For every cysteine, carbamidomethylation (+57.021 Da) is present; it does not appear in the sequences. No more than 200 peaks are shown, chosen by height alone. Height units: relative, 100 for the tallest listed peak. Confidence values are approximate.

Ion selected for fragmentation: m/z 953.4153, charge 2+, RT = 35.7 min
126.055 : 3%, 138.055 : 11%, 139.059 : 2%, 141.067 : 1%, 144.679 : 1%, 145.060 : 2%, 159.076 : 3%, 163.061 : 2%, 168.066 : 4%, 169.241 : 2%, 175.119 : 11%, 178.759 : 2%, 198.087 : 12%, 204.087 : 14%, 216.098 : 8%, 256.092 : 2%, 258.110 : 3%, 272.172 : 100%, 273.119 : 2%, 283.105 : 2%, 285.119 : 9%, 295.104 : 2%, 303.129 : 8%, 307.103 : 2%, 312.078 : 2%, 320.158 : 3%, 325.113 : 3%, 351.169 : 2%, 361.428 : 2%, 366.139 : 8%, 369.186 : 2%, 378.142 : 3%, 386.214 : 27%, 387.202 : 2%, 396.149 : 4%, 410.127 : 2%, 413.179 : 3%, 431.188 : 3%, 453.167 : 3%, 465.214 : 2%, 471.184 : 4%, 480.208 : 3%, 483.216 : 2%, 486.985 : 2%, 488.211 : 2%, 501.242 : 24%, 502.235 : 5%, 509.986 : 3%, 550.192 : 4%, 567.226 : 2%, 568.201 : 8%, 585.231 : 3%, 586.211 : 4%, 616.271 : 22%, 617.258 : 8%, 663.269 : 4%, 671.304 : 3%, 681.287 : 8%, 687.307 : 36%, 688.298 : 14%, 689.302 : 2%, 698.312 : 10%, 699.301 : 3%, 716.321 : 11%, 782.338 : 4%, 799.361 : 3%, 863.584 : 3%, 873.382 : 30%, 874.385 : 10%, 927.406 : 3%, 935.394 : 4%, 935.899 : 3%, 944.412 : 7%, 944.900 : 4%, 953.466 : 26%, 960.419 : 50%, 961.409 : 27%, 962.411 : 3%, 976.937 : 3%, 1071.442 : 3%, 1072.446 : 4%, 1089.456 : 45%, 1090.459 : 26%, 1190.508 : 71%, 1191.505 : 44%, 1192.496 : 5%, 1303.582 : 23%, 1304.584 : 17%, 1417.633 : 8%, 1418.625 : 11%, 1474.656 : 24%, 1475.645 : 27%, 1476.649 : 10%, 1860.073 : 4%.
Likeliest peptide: GSASQGN[Deamidated]LTESWADDNPR (99%)
Monoisotopic mass: 1904.8137 Da
Precursor error: +1.3 ppm
Matched intensity: 72%
Bond coverage: 16 of 17
Source protein: Sialic acid-binding Ig-like lectin 7 (SIGLEC7, Q9Y286)
Precursor neutral mass: 1904.816 Da
Residues whose order the peaks leave open: G1-S2
Marked peaks: 175.119 (y1); 272.172 (y2); 386.214 (y3); 501.242 (y4); 616.271 (y5); 687.307 (y6); 873.382 (y7); 960.419 (y8); 1089.456 (y9); 1190.508 (y10); 1303.582 (y11); 1418.625 (y12); 1475.645 (y13); 145.060 (b2); 216.098 (b3); 303.129 (b4); 431.188 (b5); 488.211 (b6); 716.321 (b8); 369.186 (y3-NH3); 1071.442 (y9-H2O); 1072.446 (y9-NH3); 198.087 (b3-H2O); 285.119 (b4-H2O); 413.179 (b5-H2O); 471.184 (b6-NH3); 585.231 (b7-H2O); 586.211 (b7-NH3); 698.312 (b8-H2O); 699.301 (b8-NH3); 799.361 (b9-H2O); 944.412 (precursor-H2O++); 944.900 (precursor-NH3++); 141.067 (internal SA-H2O); 159.076 (internal SA); 273.119 (internal SQG); 874.385 (y7 M+1); 1090.459 (y9 M+1); 1191.505 (y10 M+1); 1304.584 (y11 M+1); 1476.649 (y13 M+1)

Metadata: Organism of origin: Homo sapiens. The protease here was trypsin. The technique used to fragment the peptides was HCD.